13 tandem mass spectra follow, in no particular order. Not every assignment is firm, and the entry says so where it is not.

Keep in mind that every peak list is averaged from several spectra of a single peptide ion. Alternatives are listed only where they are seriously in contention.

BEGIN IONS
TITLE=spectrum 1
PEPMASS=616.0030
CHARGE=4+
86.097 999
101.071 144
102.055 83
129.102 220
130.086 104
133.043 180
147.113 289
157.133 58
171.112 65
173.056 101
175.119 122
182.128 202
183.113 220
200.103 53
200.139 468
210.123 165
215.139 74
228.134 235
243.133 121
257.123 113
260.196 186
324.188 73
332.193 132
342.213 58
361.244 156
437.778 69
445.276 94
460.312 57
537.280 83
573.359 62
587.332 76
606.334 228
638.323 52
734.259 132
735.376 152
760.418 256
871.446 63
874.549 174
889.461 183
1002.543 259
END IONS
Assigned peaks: 175.119 -> y1 +R; 537.280 -> y5; 638.323 -> y6 +T; 735.376 -> y7 +P; 734.259 -> b12++; 101.071 -> immonium Q; 133.043 -> immonium C(cam)
Rank 1: SC[Carbamidomethyl]QHC[Carbamidomethyl]DHAPC[Carbamidomethyl]VDVC[Carbamidomethyl]PTGASFR
Confidence: 90%
Next best: none

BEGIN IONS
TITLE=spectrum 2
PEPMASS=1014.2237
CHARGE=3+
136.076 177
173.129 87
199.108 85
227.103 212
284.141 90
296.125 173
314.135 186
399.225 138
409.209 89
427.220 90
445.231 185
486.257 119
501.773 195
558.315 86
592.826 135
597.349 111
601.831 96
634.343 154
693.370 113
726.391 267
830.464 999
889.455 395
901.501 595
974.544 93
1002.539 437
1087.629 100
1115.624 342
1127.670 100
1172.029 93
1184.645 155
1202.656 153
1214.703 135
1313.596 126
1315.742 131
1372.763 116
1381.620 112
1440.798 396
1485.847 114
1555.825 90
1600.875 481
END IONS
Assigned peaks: 634.343 -> y6; 830.464 -> y8 +PV; 901.501 -> y9 +A; 1127.670 -> y11 +LL; 1214.703 -> y12 +S; 1440.798 -> y14 +PE; 1555.825 -> y15 +D; 597.349 -> b5; 726.391 -> b6 +E; 889.455 -> b7 +Y; 445.231 -> b7++; 1002.539 -> b8 +I; 501.773 -> b8++; 1115.624 -> b9 +I; 558.315 -> b9++; 1202.656 -> b10 +S; 601.831 -> b10++; 1315.742 -> b11 +L; 1372.763 -> b12 +G; 1485.847 -> b13 +L; 1600.875 -> b14 +D; 1184.645 -> b10-H2O; 592.826 -> b10-H2O++; 974.544 -> a8; 1087.629 -> a9; 199.108 -> internal-PE-CO; 227.103 -> internal-PE; 296.125 -> internal-PES-H2O; 314.135 -> internal-PES; 399.225 -> internal-LGLD; 427.220 -> internal-PESL; 136.076 -> immonium Y
Rank 1: RQQAIEYIISLGLDPESLLAPVTADTVK
Confidence: 99%
Next best: none

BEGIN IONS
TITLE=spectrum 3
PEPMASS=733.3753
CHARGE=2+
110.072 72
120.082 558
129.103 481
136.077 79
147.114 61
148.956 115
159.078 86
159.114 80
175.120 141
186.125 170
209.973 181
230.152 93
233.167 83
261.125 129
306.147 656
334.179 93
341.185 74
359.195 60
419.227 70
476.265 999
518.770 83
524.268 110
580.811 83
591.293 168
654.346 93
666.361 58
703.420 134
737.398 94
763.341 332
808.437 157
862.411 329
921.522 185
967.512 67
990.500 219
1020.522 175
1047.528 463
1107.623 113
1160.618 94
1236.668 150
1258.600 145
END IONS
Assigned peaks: 175.120 -> y1 +R; 591.293 -> y5; 763.341 -> y7 +GD; 862.411 -> y8 +V; 1047.528 -> y10 +GK; 524.268 -> y10++; 1160.618 -> y11 +I; 580.811 -> y11++; 654.346 -> y12++ +F; 159.078 -> b2 +SA; 306.147 -> b3 +F; 419.227 -> b4 +I; 703.420 -> b7 +GKV; 990.500 -> b10 +GDD; 186.125 -> internal-GK; 120.082 -> immonium F
Rank 1: SAFIGKVGDDPFGR
Confidence: 99%
Next best: none

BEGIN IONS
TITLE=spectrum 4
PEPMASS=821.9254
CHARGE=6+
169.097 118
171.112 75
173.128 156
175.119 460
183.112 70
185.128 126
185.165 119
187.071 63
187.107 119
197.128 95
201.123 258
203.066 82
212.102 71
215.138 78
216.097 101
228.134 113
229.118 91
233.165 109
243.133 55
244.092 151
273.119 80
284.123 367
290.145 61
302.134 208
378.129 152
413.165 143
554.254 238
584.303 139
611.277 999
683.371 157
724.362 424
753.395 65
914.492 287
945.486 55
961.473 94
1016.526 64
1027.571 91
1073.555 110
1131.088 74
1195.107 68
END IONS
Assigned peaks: 175.119 -> y1 +R; 290.145 -> y2 +D; 554.254 -> y4 +YT; 611.277 -> y5 +G; 724.362 -> y6 +L; 753.395 -> y14++; 203.066 -> b2 +SD; 302.134 -> b3 +V; 945.486 -> b17++; 1016.526 -> b19++ +AA; 273.119 -> y2-NH3; 284.123 -> b3-H2O; 169.097 -> internal-SV-H2O; 171.112 -> internal-LG; 173.128 -> internal-LS-CO; 183.112 -> internal-LS-H2O; 185.128 -> internal-AL; 187.071 -> internal-EG; 187.107 -> internal-SV; 197.128 -> internal-TL-H2O; 201.123 -> internal-LS; 215.138 -> internal-TL; 216.097 -> internal-SQ; 228.134 -> internal-NL; 229.118 -> internal-LD; 244.092 -> internal-DQ; 584.303 -> internal-PKDGSV
Rank 1: SDVLFNFNKATLKPEGQAALDQLYSQLSNLDPKDGSVVVLGYTDR
Confidence: 90%
Next best: none

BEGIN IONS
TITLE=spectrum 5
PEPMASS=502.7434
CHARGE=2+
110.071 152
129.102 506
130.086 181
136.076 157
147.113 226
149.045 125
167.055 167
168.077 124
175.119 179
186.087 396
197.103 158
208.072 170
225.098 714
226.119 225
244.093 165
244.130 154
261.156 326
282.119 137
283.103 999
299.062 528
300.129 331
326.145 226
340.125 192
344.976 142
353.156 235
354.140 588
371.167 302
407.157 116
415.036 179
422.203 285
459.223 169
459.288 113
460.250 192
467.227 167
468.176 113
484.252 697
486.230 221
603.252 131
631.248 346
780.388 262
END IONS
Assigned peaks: 147.113 -> y1 +K; 261.156 -> y2 +N; 780.388 -> y7; 459.223 -> y8++ +H; 225.098 -> b2 +SH; 340.125 -> b3 +D; 631.248 -> b6 +AGY; 129.102 -> y1-H2O; 130.086 -> y1-NH3; 244.130 -> y2-NH3; 197.103 -> a2; 603.252 -> a6; 244.093 -> internal-DAG; 407.157 -> internal-DAGY; 110.071 -> immonium H; 136.076 -> immonium Y
Rank 1: SHDAGYINK
Confidence: 99%
Next best: none

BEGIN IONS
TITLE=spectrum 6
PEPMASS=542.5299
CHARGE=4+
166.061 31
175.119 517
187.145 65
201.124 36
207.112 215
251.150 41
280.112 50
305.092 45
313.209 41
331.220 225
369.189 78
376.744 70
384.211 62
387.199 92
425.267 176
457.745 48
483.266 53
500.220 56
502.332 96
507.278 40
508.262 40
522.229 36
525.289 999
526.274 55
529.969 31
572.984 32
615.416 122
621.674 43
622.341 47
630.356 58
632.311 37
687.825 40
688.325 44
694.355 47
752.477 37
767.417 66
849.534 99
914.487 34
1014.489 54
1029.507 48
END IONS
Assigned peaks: 175.119 -> y1 +R; 502.332 -> y4 +TLL; 615.416 -> y5 +I; 752.477 -> y6 +H; 376.744 -> y6++; 849.534 -> y7 +P; 425.267 -> y7++; 529.969 -> y13+++; 621.674 -> y15+++ +FQ; 305.092 -> b3 +SGC[Carbamidomethyl]
Rank 1: SGC[Carbamidomethyl]FQSNRPFHPHITLLR
Confidence: 90%
Next best: none

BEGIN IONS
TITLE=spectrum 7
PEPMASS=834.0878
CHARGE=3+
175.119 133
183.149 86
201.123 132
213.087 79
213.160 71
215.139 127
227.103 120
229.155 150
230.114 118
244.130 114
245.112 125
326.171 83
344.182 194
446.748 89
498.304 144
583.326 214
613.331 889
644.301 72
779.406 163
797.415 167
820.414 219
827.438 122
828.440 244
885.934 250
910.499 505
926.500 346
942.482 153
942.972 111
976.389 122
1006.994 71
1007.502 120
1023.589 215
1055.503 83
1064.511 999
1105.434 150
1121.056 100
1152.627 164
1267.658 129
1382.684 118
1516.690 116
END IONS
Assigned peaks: 498.304 -> b4; 613.331 -> b5 +D; 797.415 -> b7 +PS; 910.499 -> b8 +L; 1023.589 -> b9 +L; 1152.627 -> b10 +E; 1267.658 -> b11 +D; 1382.684 -> b12 +D; 820.414 -> b14++ +KE; 885.934 -> b15++ +M; 942.482 -> b16++ +L; 1006.994 -> b17++ +E; 1064.511 -> b18++ +D; 1121.056 -> b19++ +L; 779.406 -> b7-H2O; 446.748 -> b8-H2O++; 1055.503 -> b18-H2O++; 201.123 -> internal-SL; 213.087 -> internal-DP; 213.160 -> internal-LV; 244.130 -> internal-DK; 326.171 -> internal-IDP; 942.972 -> b16++ isotope; 1007.502 -> b17++ isotope
Rank 1: RVEIDPSLLEDDKEMLEDLVAA
Confidence: 99%
Next best: none

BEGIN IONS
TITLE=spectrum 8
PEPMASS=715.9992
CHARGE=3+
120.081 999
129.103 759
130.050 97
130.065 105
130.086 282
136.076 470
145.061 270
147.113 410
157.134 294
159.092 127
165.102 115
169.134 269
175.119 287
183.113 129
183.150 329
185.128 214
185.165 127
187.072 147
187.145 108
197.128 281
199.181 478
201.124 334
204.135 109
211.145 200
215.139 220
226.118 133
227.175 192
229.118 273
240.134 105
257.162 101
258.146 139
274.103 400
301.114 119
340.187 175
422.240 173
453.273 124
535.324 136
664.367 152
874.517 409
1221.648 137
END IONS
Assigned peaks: 147.113 -> y1 +K; 422.240 -> y3 +FQ; 535.324 -> y4 +L; 664.367 -> y5 +E; 145.061 -> b2 +SG; 274.103 -> b3 +E; 129.103 -> y1-H2O; 130.086 -> y1-NH3; 257.162 -> y2-H2O; 258.146 -> y2-NH3; 340.187 -> internal-PIE; 453.273 -> internal-PIEL; 120.081 -> immonium F; 136.076 -> immonium Y
Rank 1: SGEIDMTYNNM[Oxidation]PIELFQK
Confidence: 45%
Next best: SGEIDM[Oxidation]TYNNMPIELFQK - 40%

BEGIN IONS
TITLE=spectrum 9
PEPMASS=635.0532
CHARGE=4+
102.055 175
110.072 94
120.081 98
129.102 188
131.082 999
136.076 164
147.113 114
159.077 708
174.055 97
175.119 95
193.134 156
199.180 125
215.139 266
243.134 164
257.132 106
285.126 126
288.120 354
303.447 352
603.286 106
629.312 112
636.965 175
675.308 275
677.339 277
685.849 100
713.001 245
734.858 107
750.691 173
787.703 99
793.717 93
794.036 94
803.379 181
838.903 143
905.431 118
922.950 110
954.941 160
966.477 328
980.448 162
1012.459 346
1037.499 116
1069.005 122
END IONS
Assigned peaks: 147.113 -> y1 +K; 677.339 -> y10++; 734.858 -> y11++ +D; 803.379 -> y12++ +H; 838.903 -> y13++ +A; 603.286 -> y14+++ +M; 954.941 -> y15++ +T; 636.965 -> y15+++; 1012.459 -> y16++ +D; 675.308 -> y16+++; 1069.005 -> y17++ +L; 713.001 -> y17+++; 750.691 -> y18+++ +L; 793.717 -> y19+++ +E; 159.077 -> b2 +SA; 288.120 -> b3 +E; 629.312 -> b6 +LLD; 129.102 -> y1-H2O; 922.950 -> y15-CH4SO++; 980.448 -> y16-CH4SO++; 131.082 -> a2; 215.139 -> internal-EL-CO; 243.134 -> internal-EL; 102.055 -> immonium E; 110.072 -> immonium H; 136.076 -> immonium Y
Rank 1: SAELLDTMAHDYRQLYQHM[Oxidation]AK
Confidence: 99%
Next best: none

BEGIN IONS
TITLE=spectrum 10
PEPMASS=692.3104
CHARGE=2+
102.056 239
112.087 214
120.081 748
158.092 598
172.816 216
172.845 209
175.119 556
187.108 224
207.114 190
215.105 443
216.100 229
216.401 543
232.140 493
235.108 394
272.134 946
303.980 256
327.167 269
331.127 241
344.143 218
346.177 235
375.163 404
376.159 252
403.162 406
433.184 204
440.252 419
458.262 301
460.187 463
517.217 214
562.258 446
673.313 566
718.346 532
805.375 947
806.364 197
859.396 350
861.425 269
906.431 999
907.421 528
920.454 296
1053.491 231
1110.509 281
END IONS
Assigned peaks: 175.119 -> y1 +R; 232.140 -> y2 +G; 562.258 -> y5 +TNN[Deamidated]; 718.346 -> y7 +GV; 805.375 -> y8 +S; 906.431 -> y9 +T; 1053.491 -> y10 +F; 1110.509 -> y11 +G; 331.127 -> b4; 158.092 -> y1-NH3; 460.187 -> b5-H2O; 216.100 -> internal-TN; 102.056 -> immonium E; 112.087 -> immonium R-NH3; 120.081 -> immonium F; 907.421 -> y9 isotope
Rank 1: SGEGFTSGVTNN[Deamidated]GR
Confidence: 85%
Next best: SGEGFTSGVTN[Deamidated]NGR - 15%

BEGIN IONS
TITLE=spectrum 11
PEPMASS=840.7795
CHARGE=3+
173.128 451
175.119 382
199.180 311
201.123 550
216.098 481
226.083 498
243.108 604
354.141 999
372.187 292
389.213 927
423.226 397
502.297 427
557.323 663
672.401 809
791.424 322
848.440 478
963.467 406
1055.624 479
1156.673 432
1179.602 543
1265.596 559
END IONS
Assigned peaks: 389.213 -> y3 +NQK; 502.297 -> y4 +L; 672.401 -> y6 +GI; 1055.624 -> y10; 1156.673 -> y11 +T; 557.323 -> b5; 791.424 -> b7 +SF; 848.440 -> b8 +G; 963.467 -> b9 +N[Deamidated]; 1265.596 -> b13; 372.187 -> y3-NH3; 173.128 -> internal-VT-CO; 201.123 -> internal-VT; 216.098 -> internal-SGA; 243.108 -> internal-NQ
Rank 1: RGLMVSFGN[Deamidated]SSGAVTGVNLGILNQK
Confidence: 90%
Next best: none

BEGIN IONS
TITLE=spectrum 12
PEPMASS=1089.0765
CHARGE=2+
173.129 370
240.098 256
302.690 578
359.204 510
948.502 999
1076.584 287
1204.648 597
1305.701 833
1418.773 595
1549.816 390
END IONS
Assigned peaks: 359.204 -> y3 +PSR; 948.502 -> y8; 1076.584 -> y9 +K; 1204.648 -> y11 +GA; 1305.701 -> y12 +T; 1418.773 -> y13 +L; 1549.816 -> y14 +M; 173.129 -> a2
Rank 1: SIEQGLMLTGAKPVYMVPSR
Confidence: 90%
Next best: none

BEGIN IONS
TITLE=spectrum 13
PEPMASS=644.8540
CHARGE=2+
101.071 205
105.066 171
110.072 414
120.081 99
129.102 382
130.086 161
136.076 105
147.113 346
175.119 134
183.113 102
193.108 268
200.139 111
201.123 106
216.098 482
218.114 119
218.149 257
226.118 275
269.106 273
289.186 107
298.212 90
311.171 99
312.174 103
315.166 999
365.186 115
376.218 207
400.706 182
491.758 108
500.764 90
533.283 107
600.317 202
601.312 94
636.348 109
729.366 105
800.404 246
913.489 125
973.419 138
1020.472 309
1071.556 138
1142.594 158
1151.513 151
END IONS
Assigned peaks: 147.113 -> y1 +K; 218.149 -> y2 +A; 289.186 -> y3 +A; 376.218 -> y4 +S; 601.312 -> b5; 729.366 -> b6 +Q; 365.186 -> b6++; 800.404 -> b7 +A; 400.706 -> b7++; 913.489 -> b8 +I; 500.764 -> b9++ +S; 1071.556 -> b10 +A; 1142.594 -> b11 +A; 129.102 -> y1-H2O; 130.086 -> y1-NH3; 200.139 -> y2-H2O; 201.123 -> y2-NH3; 491.758 -> b9-H2O++; 101.071 -> immonium Q; 120.081 -> immonium F
Rank 1: RFAPEQAISAAK
Confidence: 99%
Next best: none

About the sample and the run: The sample was prepared from Escherichia coli. Fragmentation mode: HCD.